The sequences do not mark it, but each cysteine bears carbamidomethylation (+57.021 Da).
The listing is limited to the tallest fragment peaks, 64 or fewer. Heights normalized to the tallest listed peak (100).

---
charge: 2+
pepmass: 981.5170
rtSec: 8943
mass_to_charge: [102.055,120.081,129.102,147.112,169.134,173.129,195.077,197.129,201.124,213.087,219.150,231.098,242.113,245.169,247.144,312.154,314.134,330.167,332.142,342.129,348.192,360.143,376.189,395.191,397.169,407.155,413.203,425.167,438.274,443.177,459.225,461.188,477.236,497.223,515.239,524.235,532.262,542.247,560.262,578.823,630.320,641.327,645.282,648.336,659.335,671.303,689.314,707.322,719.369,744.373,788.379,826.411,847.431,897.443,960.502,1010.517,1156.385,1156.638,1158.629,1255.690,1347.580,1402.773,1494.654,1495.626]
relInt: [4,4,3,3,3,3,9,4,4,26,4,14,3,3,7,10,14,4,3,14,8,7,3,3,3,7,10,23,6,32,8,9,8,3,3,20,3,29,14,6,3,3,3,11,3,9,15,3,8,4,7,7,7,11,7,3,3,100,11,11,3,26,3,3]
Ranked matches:
1. ETETVFVPVIQAGMEALK (confidence 99%)
Modifications: none
Mass error: +0.8 ppm
Share of listed intensity explained: 70%
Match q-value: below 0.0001
Neutral mass: 1961.019 Da
Order taken from the database: E1-T2, P8-V9, G13-L17
Explained peaks:
102.06: a1
120.08: imm F
129.10: y1-H2O
147.11: y1
169.13: int. VP-CO
173.13: int. TV-CO
197.13: int. VP
201.12: int. TV
213.09: b2-H2O
219.15: int. VF-CO
231.10: b2
247.14: int. VF
312.15: int. ETV-H2O
330.17: int. ETV
332.14: a3
342.13: b3-H2O
348.19: int. TVF
360.14: b3
443.18: b4-H2O
461.19: b4
477.24: int. ETVF
532.26: a5
542.25: b5-H2O
560.26: b5
578.82: y11++
630.32: y6-H2O
648.34: y6
689.31: b6-H2O
707.32: b6
719.37: y7
788.38: b7-H2O
847.43: y8
960.50: y9
1156.64: y11
1255.69: y12
1402.77: y13

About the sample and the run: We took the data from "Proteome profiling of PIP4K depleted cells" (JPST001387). Taxon: Homo sapiens. The sample: strain: U2OS; material: cells. Digestion: trypsin. The instrument used was Q Exactive.